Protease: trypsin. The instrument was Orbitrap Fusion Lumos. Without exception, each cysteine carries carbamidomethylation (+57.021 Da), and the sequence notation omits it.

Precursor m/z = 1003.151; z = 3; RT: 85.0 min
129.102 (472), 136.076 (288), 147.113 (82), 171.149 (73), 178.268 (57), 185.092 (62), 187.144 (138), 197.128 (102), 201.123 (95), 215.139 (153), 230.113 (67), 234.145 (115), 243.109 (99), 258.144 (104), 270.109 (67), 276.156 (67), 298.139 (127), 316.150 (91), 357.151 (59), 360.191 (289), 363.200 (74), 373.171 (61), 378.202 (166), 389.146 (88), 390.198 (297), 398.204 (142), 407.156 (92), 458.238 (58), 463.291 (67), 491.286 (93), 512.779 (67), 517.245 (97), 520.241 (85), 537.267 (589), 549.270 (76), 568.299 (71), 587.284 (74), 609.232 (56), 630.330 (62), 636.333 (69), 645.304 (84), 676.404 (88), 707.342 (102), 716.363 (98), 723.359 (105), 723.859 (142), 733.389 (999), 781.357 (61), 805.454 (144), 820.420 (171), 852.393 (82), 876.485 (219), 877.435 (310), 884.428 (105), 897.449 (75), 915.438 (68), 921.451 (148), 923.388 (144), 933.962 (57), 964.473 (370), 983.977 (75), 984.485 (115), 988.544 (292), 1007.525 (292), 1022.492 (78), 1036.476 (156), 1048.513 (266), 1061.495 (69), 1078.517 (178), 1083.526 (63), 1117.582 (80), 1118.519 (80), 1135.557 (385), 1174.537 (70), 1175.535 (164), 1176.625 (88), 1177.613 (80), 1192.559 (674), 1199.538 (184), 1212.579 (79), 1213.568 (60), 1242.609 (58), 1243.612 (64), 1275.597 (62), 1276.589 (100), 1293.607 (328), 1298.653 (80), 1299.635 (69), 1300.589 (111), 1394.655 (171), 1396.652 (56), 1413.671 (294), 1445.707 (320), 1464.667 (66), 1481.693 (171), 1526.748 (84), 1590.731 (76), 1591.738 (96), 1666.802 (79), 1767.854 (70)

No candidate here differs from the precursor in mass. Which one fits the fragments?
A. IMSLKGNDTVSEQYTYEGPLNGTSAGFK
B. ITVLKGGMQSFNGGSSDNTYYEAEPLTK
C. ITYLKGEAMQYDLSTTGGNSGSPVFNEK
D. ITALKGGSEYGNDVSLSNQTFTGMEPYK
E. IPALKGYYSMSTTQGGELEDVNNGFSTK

Option C, ITYLKGEAMQYDLSTTGGNSGSPVFNEK. Matched ions (b and y): 2 for A, 4 for B, 26 for C, 2 for D and 1 for E.

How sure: 99%
Matched peaks: 147.11 is y_1 | 276.16 is y_2 | 390.20 is y_3 | 537.27 is y_4 | 636.33 is y_5 | 733.39 is y_6 | 820.42 is y_7 | 877.44 is y_8 | 964.47 is y_9 | 1078.52 is y_10 | 1192.56 is y_12 | 1293.61 is y_13 | 1394.66 is y_14 | 1481.69 is y_15 | 215.14 is b_2 | 378.20 is b_3 | 491.29 is b_4 | 676.40 is b_6 | 876.49 is b_8 | 1007.53 is b_9 | 568.30 is b_10^2+ | 1298.65 is b_11 | 1413.67 is b_12 | 707.34 is b_12^2+ | 1526.75 is b_13 | 1022.49 is b_19^2+ | 129.10 is y_1-H2O | 258.14 is y_2-H2O | 373.17 is y_3-NH3 | 520.24 is y_4-NH3 | 716.36 is y_6-NH3 | 1061.50 is y_10-NH3 | 1118.52 is y_11-NH3 | 1175.54 is y_12-NH3 | 1275.60 is y_13-H2O | 1276.59 is y_13-NH3 | 1464.67 is y_15-NH3 | 197.13 is b_2-H2O | 360.19 is b_3-H2O | 1396.65 is b_12-NH3 | 187.14 is a_2 | 463.29 is a_4 | 185.09 is int. SP | 201.12 is int. LS | 298.14 is int. DLS-H2O | 316.15 is int. DLS | 389.15 is int. GEAM | 407.16 is int. QYD | 458.24 is int. PVFN | 587.28 is int. PVFNE | 136.08 is immonium Y